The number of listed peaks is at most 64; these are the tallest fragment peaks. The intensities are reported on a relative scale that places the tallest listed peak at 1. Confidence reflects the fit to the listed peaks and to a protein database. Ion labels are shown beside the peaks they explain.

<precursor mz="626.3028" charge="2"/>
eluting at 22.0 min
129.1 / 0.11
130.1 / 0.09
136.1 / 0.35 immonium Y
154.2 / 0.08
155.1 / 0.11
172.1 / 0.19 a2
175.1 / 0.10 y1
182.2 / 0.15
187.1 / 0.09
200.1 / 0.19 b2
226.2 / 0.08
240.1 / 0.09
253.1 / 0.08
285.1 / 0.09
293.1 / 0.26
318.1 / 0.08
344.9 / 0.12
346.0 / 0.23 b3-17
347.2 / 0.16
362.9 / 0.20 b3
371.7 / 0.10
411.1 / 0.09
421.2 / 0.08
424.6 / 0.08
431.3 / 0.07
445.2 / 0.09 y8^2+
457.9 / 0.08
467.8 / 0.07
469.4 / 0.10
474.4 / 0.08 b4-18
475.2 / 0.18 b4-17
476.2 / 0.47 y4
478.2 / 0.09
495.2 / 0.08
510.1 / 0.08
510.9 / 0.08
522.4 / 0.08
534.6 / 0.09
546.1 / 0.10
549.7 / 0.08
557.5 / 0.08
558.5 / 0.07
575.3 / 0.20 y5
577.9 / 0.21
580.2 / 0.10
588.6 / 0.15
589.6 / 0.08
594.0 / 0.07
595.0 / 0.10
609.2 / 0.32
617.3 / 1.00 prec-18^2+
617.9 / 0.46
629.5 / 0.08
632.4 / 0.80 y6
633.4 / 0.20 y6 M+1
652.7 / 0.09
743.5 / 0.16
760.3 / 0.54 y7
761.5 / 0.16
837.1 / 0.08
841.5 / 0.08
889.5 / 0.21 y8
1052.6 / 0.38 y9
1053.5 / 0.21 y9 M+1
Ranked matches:
  QAYEQGVETAR - 99%
Modified residues: none
Elemental formula: C52H82N16O20
Precursor error: +1.5 ppm
Matched intensity: 52%
Cleavages seen: 7 of 10
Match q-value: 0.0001
Observed mass: 1250.591 Da

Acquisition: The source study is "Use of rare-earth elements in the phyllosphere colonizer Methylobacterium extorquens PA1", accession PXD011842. The sample analysed here came from Methylorubrum extorquens PA1. Recorded for this sample: strain: PA1; material: bacterial cells; setting: in planta (Arabidopsis thaliana phyllosphere). Digestion enzyme: trypsin. Instrument and fragmentation method: Orbitrap Fusion, HCD. Fragment tolerance: 0.5 m/z.